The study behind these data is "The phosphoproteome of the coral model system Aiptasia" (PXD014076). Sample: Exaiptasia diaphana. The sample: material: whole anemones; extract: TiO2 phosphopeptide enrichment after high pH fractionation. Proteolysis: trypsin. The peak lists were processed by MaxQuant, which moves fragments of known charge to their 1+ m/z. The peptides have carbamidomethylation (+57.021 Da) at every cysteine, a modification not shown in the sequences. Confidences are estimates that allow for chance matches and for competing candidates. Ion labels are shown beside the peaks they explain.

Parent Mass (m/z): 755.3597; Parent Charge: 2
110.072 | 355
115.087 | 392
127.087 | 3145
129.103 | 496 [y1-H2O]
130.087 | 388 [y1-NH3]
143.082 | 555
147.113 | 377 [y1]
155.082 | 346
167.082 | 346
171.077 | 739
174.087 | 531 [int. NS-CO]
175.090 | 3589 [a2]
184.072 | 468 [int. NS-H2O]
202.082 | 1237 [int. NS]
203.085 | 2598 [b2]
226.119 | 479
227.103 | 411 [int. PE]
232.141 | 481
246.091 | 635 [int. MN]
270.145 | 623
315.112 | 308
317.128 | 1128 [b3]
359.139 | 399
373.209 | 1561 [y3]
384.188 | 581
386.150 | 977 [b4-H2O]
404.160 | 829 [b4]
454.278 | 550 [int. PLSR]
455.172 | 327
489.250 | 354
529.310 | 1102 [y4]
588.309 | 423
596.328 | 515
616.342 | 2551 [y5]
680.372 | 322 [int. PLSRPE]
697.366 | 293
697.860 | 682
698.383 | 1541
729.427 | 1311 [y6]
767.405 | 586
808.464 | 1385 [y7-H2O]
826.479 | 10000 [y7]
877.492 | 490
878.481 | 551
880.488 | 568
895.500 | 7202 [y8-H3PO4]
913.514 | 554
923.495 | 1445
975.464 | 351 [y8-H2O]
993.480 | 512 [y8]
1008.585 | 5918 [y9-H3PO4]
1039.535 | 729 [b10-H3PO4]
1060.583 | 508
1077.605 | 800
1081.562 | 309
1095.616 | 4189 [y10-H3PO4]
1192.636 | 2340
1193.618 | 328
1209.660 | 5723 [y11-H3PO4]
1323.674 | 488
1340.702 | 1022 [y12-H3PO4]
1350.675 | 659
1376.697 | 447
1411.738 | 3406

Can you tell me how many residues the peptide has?
13 amino acid residues.

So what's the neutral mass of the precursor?
That works out to 1508.705 Da: (m/z − 1.00728) × 2.

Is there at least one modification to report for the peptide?
Yes, specifically phosphorylation on S6.

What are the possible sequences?
AMNSLS[+79.9663]PLSRPEK (0.99)

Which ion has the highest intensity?
m/z 826.479 is labelled y7, which refers to the last 7 residues (PLSRPEK), charge 1+.

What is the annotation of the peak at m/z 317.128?
The annotation at m/z 317.128 is b3, which stands for the first 3 residues (AMN), charge 1+.

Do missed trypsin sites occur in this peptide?
None were missed.